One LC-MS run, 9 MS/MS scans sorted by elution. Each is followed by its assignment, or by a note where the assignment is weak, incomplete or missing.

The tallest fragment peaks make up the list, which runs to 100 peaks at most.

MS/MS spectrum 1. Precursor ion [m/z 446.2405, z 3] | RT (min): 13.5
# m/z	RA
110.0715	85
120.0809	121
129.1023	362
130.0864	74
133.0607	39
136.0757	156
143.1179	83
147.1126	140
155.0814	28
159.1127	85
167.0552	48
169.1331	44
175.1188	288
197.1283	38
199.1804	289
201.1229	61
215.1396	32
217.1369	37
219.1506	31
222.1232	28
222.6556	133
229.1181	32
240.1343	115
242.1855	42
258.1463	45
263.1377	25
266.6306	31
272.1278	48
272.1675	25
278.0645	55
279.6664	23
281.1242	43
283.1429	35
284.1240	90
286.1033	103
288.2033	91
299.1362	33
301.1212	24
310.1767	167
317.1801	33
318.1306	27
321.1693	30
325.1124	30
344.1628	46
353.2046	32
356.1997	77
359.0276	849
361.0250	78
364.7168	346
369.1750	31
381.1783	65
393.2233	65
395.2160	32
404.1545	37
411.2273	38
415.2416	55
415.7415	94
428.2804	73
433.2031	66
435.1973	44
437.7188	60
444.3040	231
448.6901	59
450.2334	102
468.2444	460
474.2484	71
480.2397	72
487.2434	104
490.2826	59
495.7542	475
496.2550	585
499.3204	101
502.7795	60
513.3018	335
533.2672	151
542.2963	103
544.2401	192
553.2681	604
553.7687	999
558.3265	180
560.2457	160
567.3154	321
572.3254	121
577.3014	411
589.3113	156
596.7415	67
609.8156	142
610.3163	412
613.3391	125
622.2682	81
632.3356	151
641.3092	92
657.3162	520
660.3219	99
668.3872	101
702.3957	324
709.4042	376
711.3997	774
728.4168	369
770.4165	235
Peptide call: LKDGQDLVGTYK (very high)
Modified residues: none
Precursor error: -2.8 ppm
Intensity explained: 18%
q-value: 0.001
Annotation: 129.1023 is y(1)-H2O, 130.0864 is y(1)-NH3, 136.0757 is immonium Y, 147.1126 is y(1), 242.1855 is b(2), 263.1377 is b(5)-NH3^2+, 310.1767 is y(2), 411.2273 is y(3), 450.2334 is y(4)-H2O, 468.2444 is y(4), 542.2963 is b(5), 567.3154 is y(5), 657.3162 is b(6), 770.4165 is b(7)

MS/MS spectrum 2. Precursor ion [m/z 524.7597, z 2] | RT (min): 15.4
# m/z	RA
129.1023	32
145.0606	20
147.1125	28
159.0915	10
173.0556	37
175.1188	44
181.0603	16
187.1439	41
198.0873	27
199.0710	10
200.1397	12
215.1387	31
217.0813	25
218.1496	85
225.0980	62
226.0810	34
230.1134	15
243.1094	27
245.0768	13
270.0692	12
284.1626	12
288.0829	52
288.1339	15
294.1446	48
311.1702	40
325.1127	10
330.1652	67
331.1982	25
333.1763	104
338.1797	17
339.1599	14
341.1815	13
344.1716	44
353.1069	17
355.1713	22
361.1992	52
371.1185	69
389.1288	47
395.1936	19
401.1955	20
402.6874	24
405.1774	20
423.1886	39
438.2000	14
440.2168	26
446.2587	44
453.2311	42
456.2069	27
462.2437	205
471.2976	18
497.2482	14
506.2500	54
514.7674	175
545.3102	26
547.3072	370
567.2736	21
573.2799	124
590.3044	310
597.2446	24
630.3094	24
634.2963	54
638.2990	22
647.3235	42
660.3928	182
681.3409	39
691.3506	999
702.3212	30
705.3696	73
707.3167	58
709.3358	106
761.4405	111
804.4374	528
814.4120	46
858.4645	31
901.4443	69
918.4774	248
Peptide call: DGDTITIDAK (very high)
Modified residues: none
Precursor error: -3.4 ppm
Intensity explained: 23%
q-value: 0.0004
Annotation: 129.1023 is y(1)-H2O, 145.0606 is a(2), 147.1125 is y(1), 173.0556 is b(2), 200.1397 is y(2)-H2O, 218.1496 is y(2), 270.0692 is b(3)-H2O, 288.0829 is b(3), 330.1652 is int DTI, 333.1763 is y(3), 371.1185 is b(4)-H2O, 389.1288 is b(4), 446.2587 is y(4), 547.3072 is y(5), 660.3928 is y(6), 761.4405 is y(7)

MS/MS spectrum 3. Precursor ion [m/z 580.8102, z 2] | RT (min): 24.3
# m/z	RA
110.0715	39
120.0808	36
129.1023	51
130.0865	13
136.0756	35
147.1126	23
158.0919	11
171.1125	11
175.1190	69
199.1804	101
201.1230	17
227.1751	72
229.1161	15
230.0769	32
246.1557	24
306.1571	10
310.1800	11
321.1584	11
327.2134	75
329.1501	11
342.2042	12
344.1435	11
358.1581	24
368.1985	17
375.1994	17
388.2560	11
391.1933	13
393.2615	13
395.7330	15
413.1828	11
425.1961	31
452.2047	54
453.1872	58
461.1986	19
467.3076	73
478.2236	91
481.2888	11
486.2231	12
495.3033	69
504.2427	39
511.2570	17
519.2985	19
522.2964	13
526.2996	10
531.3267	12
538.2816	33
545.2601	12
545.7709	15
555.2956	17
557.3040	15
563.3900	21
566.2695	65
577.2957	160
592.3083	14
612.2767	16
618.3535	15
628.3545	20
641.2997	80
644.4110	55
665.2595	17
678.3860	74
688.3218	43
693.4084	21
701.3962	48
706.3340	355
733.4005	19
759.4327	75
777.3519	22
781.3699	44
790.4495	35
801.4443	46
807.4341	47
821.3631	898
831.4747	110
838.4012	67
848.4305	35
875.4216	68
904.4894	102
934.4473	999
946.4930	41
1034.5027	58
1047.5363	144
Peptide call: LLIDEVSSER (very high)
Modified residues: none
Precursor error: -2.3 ppm
Intensity explained: 58%
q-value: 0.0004
Annotation: 158.0919 is y(1)-NH3, 175.1190 is y(1), 199.1804 is a(2), 201.1230 is int ID-CO, 227.1751 is b(2), 229.1161 is int ID, 342.2042 is int LID, 344.1435 is int DEV, 358.1581 is int IDE, 391.1933 is y(3), 461.1986 is y(4)-NH3, 478.2236 is y(4), 577.2957 is y(5), 688.3218 is y(6)-H2O, 706.3340 is y(6), 821.3631 is y(7), 934.4473 is y(8), 1047.5363 is y(9)

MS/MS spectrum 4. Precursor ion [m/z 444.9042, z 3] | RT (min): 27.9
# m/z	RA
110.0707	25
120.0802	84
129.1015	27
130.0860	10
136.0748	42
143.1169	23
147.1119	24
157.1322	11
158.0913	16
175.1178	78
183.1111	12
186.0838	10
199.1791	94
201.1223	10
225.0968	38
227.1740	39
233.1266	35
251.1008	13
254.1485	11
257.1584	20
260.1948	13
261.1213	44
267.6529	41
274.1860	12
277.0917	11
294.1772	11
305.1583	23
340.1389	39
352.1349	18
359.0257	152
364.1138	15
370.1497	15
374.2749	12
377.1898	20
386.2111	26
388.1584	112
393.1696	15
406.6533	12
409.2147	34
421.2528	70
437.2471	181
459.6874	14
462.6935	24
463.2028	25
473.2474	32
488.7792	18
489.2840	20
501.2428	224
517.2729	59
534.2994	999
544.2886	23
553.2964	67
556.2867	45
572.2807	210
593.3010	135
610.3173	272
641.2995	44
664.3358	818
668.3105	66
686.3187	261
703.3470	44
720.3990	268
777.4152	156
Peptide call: HSYLANLPYVR (very high)
Modified residues: none
Precursor error: -5.9 ppm
Intensity explained: 47%
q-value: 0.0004
Annotation: 110.0707 is immonium H, 136.0748 is immonium Y, 158.0913 is y(1)-NH3, 175.1178 is y(1), 225.0968 is b(2), 233.1266 is int PY-CO, 251.1008 is int SY, 257.1584 is y(2)-NH3, 261.1213 is int PY, 267.6529 is y(4)^2+, 274.1860 is y(2), 370.1497 is b(3)-H2O, 388.1584 is b(3), 437.2471 is y(3), 473.2474 is a(4), 501.2428 is b(4), 517.2729 is y(4)-NH3, 534.2994 is y(4), 572.2807 is b(5), 668.3105 is b(6)-H2O, 686.3187 is b(6)

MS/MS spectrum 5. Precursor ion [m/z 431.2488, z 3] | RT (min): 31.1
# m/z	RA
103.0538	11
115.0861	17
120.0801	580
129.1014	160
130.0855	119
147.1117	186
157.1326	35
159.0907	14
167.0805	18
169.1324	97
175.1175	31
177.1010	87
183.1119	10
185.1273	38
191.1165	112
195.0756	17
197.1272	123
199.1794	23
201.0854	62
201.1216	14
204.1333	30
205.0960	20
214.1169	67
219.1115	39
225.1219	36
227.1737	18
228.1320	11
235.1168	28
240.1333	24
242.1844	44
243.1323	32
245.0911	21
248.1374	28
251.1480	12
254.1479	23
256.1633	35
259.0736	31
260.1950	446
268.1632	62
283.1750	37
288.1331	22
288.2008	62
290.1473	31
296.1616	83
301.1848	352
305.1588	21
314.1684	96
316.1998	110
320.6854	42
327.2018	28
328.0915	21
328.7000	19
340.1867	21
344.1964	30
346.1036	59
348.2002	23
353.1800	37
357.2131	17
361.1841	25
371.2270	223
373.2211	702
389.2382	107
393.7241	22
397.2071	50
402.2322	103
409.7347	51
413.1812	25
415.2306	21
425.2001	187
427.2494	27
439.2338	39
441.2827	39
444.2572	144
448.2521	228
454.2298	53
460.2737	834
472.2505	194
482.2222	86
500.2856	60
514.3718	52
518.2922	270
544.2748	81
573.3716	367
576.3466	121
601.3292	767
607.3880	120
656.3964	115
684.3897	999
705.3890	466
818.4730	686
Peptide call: FAAAILEKFPGK (very high)
Modified residues: none
Precursor error: -7.0 ppm
Intensity explained: 41%
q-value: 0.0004
Annotation: 120.0801 is immonium F, 129.1014 is y(1)-H2O, 130.0855 is y(1)-NH3, 147.1117 is y(1), 191.1165 is a(2), 204.1333 is y(2), 214.1169 is int AAA, 219.1115 is b(2), 256.1633 is int AAI, 283.1750 is y(3)-H2O, 290.1473 is b(3), 301.1848 is y(3), 327.2018 is int AAAI, 344.1964 is y(6)-H2O^2+, 361.1841 is b(4), 371.2270 is int LEK, 373.2211 is int KFP, 409.7347 is y(7)^2+, 427.2494 is int AILE, 448.2521 is y(4), 518.2922 is int LEKF, 576.3466 is y(5), 705.3890 is y(6), 818.4730 is y(7)

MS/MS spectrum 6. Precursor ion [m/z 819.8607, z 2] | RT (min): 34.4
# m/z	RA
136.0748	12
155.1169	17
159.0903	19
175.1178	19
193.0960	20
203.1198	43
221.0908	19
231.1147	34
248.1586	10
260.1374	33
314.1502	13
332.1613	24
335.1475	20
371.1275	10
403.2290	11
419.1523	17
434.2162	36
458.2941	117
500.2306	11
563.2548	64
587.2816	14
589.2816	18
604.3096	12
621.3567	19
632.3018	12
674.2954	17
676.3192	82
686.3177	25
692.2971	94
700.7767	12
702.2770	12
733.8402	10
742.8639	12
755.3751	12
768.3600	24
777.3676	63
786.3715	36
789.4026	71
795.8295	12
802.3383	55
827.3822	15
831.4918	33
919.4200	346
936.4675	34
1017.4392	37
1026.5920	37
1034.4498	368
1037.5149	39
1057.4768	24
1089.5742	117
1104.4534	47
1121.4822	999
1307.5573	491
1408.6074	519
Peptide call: VMTWSDVQEEVC(cam)R (very high)
Modified residues: carbamidomethylation on C12
Precursor error: -6.7 ppm
Intensity explained: 75%
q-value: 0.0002
Annotation: 159.0903 is immonium W, 175.1178 is y(1), 203.1198 is a(2), 231.1147 is b(2), 314.1502 is b(3)-H2O, 332.1613 is b(3), 335.1475 is y(2), 434.2162 is y(3), 500.2306 is b(4)-H2O, 563.2548 is y(4), 692.2971 is y(5), 802.3383 is y(6)-H2O, 919.4200 is y(7), 1034.4498 is y(8), 1104.4534 is y(9)-NH3, 1121.4822 is y(9), 1307.5573 is y(10), 1408.6074 is y(11)

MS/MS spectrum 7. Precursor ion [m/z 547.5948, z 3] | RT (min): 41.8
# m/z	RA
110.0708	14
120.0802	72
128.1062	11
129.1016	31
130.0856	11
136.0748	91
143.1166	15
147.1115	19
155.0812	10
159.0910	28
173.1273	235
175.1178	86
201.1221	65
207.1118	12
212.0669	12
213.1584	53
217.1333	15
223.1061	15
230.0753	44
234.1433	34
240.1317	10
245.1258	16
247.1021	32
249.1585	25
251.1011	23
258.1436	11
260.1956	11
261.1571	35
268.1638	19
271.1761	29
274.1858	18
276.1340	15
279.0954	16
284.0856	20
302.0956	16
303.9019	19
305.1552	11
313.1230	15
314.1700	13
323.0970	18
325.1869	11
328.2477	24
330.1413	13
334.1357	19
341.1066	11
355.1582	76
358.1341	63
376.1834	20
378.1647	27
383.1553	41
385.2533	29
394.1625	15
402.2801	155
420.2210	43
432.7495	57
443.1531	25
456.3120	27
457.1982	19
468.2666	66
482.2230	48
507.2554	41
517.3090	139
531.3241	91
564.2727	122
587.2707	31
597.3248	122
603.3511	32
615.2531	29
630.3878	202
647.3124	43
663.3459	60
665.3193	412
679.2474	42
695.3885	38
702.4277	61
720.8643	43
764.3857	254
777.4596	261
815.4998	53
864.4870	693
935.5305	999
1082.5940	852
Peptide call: EGDVVDYVVTGSWSK (very high)
Modified residues: none
Precursor error: -6.3 ppm
Intensity explained: 20%
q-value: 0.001
Annotation: 129.1016 is y(1)-H2O, 130.0856 is y(1)-NH3, 136.0748 is immonium Y, 147.1115 is y(1), 159.0910 is immonium W, 234.1433 is y(2), 245.1258 is y(4)-H2O^2+, 284.0856 is b(3)-H2O, 302.0956 is b(3), 383.1553 is b(4)-H2O, 420.2210 is y(3), 482.2230 is b(5)-H2O, 507.2554 is y(4), 564.2727 is y(5), 615.2531 is b(6), 647.3124 is y(6)-H2O, 665.3193 is y(6), 764.3857 is y(7)

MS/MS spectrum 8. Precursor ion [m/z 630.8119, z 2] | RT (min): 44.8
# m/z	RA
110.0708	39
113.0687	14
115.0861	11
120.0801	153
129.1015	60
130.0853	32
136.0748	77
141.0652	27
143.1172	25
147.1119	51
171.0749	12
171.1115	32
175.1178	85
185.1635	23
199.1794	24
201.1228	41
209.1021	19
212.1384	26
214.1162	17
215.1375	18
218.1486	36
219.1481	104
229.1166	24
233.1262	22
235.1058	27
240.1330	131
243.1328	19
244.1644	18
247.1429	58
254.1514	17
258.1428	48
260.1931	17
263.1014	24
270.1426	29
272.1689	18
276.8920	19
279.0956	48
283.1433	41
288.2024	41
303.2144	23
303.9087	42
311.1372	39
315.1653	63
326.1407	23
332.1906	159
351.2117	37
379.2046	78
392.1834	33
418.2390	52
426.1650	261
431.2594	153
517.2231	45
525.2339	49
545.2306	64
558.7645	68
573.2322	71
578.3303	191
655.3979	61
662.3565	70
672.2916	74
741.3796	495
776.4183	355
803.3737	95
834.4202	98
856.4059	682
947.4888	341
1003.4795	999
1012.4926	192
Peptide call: GTVFDYFVNAK (very high)
Modified residues: none
Precursor error: -7.4 ppm
Intensity explained: 64%
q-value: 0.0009
Annotation: 120.0801 is immonium F, 129.1015 is y(1)-H2O, 130.0853 is y(1)-NH3, 136.0748 is immonium Y, 141.0652 is b(2)-H2O, 147.1119 is y(1), 201.1228 is y(2)-NH3, 214.1162 is int VN, 218.1486 is y(2), 219.1481 is int VF-CO, 235.1058 is int FD-CO, 240.1330 is b(3)-H2O, 247.1429 is int VF, 258.1428 is b(3), 263.1014 is int FD, 279.0956 is int DY, 283.1433 is int YF-CO, 311.1372 is int YF, 315.1653 is y(3)-NH3, 332.1906 is y(3), 426.1650 is int FDY, 431.2594 is y(4), 525.2339 is int VFDY, 573.2322 is int FDYF, 578.3303 is y(5), 741.3796 is y(6), 856.4059 is y(7), 1003.4795 is y(8)

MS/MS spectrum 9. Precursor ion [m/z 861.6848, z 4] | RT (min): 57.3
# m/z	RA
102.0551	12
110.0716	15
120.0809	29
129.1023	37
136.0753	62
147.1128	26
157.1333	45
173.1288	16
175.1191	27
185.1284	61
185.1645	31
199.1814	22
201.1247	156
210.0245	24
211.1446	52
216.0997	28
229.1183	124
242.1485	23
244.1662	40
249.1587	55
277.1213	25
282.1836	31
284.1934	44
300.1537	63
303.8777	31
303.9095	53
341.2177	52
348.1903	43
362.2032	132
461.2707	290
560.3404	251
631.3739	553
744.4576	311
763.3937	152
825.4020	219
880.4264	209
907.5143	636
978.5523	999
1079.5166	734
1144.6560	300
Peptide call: VEAMSIIHPNPWNKDEM(ox)LVNMAYLAVVGGTK (low) or VEAM(ox)SIIHPNPWNKDEMLVNMAYLAVVGGTK (very low) or VEAMSIIHPNPWNKDEMLVNM(ox)AYLAVVGGTK (very low)
Annotation, assuming the first: 102.0551 is immonium E, 110.0716 is immonium H, 129.1023 is y(1)-H2O, 136.0753 is immonium Y, 147.1128 is y(1), 157.1333 is int LA-CO, 185.1284 is int LA, 201.1247 is a(2), 229.1183 is b(2), 284.1934 is int LAV, 300.1537 is b(3), 348.1903 is int AYL, 362.2032 is y(4), 461.2707 is y(5), 560.3404 is y(6), 631.3739 is y(7), 744.4576 is y(8), 907.5143 is y(9), 978.5523 is y(10)

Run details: The sample was sourced from Polytomella sp. SAG 198.80. Enzyme: trypsin. Instrument = Q Exactive HF.